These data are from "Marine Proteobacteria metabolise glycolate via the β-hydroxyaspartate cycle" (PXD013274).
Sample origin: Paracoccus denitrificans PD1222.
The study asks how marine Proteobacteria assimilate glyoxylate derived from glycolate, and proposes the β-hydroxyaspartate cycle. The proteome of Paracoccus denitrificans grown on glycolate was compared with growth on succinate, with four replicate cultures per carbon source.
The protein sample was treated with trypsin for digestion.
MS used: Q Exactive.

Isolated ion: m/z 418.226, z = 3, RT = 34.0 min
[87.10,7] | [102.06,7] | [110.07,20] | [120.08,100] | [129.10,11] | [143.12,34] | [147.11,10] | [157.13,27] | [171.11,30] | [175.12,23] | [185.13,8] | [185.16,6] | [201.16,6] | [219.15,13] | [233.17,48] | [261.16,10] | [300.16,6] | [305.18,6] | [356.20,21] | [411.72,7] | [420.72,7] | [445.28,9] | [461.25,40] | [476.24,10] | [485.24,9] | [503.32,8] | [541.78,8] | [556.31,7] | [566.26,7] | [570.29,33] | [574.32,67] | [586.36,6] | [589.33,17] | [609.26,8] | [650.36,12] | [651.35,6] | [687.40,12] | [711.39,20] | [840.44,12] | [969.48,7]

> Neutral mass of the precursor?
(m/z − 1.00728) × 3 = 1251.656 Da.

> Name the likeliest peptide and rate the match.
LGLEEHLSAQR (confidence 99%)

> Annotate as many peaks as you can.
175.12 y1 +R | 461.25 y4 +SAQ | 711.39 y6 +HL | 356.20 y6^2 | 840.44 y7 +E | 420.72 y7^2 | 969.48 y8 +E | 485.24 y8^2 | 541.78 y9^2 +L | 570.29 y10^2 +G | 171.11 b2 +LG | 411.72 y7-H2O^2 | 476.24 y8-H2O^2 | 143.12 a2 | 300.16 int(GLE) | 102.06 immonium E | 110.07 immonium H

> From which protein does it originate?
Cysteine desulfuration protein SufE (Pden_4099, A1B9H1), residues 107 to 117.

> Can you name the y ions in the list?
y1, y4, y6, y7, y8, y9 and y10.

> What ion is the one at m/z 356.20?
The ion y6^2 gives the peak at m/z 356.20; it corresponds to the last 6 residues (HLSAQR), charge 2+.

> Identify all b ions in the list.
b2.